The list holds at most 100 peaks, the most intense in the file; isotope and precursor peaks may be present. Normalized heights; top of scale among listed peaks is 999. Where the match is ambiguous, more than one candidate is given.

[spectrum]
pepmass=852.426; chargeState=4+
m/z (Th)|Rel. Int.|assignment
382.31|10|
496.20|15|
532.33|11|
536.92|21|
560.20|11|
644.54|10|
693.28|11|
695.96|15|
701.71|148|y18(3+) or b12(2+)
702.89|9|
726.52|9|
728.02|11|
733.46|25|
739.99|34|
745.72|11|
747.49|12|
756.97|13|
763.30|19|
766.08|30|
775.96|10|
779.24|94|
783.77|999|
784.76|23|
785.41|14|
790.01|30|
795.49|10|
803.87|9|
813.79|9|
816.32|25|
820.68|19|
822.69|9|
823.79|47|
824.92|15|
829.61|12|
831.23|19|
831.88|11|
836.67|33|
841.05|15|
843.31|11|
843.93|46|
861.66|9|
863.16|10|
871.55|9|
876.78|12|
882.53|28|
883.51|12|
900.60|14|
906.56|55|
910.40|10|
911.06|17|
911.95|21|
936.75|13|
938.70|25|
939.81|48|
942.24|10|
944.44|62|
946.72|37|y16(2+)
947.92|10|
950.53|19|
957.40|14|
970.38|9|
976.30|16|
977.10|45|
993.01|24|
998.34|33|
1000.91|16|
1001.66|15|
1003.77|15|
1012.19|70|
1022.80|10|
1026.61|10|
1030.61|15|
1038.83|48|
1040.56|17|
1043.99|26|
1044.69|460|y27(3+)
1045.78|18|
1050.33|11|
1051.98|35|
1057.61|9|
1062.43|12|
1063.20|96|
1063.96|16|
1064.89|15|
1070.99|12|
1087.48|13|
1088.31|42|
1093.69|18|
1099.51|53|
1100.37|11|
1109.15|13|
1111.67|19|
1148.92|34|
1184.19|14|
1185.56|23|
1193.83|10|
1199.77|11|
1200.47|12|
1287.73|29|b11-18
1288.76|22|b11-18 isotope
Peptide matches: {"EFPGFLENQKDPLAVDKIMKDLDQC[Carbamidomethyl]RDGK": 0.99}
Matched intensity: 19%; Backbone bonds with an ion: 2 of 28; Measured neutral mass: 3405.675 Da

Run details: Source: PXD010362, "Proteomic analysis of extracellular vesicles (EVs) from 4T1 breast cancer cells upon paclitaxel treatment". The sample under study is from Mus musculus. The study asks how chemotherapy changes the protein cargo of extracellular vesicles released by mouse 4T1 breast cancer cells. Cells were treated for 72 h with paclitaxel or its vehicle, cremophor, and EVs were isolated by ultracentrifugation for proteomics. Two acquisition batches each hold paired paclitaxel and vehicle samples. Recorded for this sample: strain: 4T1; material: extracellular vesicles; treatment: paclitaxel; time: 72 h; medium: EV-depleted medium with 5% FBS. The instrument was LTQ Orbitrap Elite. Low-resolution MS/MS; allow 0.5 m/z on fragment masses.